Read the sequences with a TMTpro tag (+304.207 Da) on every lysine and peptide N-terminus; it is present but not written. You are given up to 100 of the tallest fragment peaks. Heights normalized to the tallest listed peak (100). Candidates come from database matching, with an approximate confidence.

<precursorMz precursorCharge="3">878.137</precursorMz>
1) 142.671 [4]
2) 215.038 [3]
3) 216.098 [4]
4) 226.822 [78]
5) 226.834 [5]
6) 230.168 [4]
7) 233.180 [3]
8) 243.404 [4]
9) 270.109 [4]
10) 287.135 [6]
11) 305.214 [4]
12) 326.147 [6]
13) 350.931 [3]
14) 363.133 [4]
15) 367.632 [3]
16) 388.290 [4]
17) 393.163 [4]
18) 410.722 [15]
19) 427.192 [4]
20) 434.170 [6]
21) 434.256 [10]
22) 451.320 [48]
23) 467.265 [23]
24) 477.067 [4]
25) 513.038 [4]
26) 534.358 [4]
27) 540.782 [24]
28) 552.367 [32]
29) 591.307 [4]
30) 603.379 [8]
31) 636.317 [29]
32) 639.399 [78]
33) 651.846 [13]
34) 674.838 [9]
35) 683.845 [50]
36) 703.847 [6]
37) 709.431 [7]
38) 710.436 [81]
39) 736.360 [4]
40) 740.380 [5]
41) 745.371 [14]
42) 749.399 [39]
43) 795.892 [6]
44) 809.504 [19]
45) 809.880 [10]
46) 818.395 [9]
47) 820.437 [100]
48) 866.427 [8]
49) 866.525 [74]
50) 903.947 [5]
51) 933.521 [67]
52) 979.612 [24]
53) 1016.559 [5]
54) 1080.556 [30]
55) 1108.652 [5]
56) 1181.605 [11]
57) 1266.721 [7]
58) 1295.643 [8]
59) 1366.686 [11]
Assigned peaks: 216.10 [int. TN]; 287.14 [int. TNA]; 305.21 [cleaved tag]; 363.13 [int. M[Oxidation]TN]; 434.17 [int. M[Oxidation]TNA]; 434.26 [b1]; 451.32 [y1]; 534.36 [y2-H2O]; 552.37 [y2]; 636.32 [b3]; 639.40 [y3]; 710.44 [y4]; 749.40 [b4]; 809.50 [y5]; 820.44 [b5]; 866.53 [y6]; 933.52 [b6]; 979.61 [y7]; 1016.56 [b7-CH4SO]; 1080.56 [b7]; 1108.65 [y8]; 1181.61 [b8]; 1266.72 [y10]; 1295.64 [b9]; 1366.69 [b10]
Candidate sequences:
#1 ESDLALM[Oxidation]TNAGTEIGVASTK - 99%
PTMs: oxidation on M7; Chemical formula: C99[13C]14H192N24[15N]4O40S; Calculated monoisotopic mass: 2631.3922 Da; Cleavages seen: 17 of 19; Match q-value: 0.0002; Stretches of unproven order: S2-D3, G11-T12

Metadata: The proteins were cleaved with trypsin. MS/MS acquired on Orbitrap Fusion Lumos.